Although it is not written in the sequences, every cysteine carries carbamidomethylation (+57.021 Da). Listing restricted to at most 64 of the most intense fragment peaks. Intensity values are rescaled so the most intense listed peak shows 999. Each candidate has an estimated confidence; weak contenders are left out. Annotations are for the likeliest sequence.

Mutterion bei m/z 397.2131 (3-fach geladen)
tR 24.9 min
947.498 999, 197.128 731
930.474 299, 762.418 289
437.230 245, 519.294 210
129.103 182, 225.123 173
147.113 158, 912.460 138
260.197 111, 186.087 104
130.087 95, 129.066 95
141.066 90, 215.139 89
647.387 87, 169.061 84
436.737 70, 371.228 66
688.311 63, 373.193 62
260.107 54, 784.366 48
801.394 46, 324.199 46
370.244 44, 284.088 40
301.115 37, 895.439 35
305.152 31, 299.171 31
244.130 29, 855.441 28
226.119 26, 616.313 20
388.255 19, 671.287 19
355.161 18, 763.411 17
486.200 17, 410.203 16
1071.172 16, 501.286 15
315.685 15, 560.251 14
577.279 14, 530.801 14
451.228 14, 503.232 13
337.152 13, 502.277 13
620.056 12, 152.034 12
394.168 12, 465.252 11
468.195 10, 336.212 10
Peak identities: y1+ +K = 147.113; y2+ +I = 260.197; y3+ +Q = 388.255; y4+ +M = 519.294; y5+ +K = 647.387; y5++ = 324.199; y6+ +D = 762.418; y8+ +GQ = 947.498; y1-H2O+ = 129.103; y1-NH3+ = 130.087; y3-H2O+ = 370.244; y3-NH3+ = 371.228; y4-H2O+ = 501.286; y5-NH3++ = 315.685; y7-H2O++ = 436.737; y7-NH3++ = 437.230; y8-NH3+ = 930.474; y8-H2O++ = 465.252; b2-H2O+ = 225.123; b4-H2O+ = 410.203; b7-H2O+ = 784.366; a2+ = 215.139; GQ internal = 186.087; DK internal = 244.130; MQ internal = 260.107; LGQ internal = 299.171; GQD internal = 301.115; MQI internal = 373.193; QDKM internal = 503.232
Peptide candidates:
1. ELGQDKMQIK [confident]
Modifications: none | Chemical formula: C50H88N14O17S | Calculated monoisotopic mass: 1188.6173 Da | Precursor mass error: +0.2 ppm | Backbone bonds with an ion: 7 of 9 | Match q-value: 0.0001 | Protein: Merozoite surface protein 1 (MSP1, Q8I0U8) | Measured neutral mass: 1188.617 Da

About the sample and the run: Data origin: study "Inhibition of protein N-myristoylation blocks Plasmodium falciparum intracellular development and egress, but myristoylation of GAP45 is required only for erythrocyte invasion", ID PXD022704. Sample species: Plasmodium falciparum 3D7. Sample conditions: strain: 3D7; material: schizont-stage parasites (saponin-lysed infected erythrocytes); treatment: vehicle (DMSO); time: 11 hours labelling, 34 to 45 hours post-invasion; medium: RPMI 1640 with Albumax II; extract: YnMyr-labelled proteins, neutravidin enriched. The protein sample was treated with trypsin for digestion. Spectra were acquired on Q Exactive.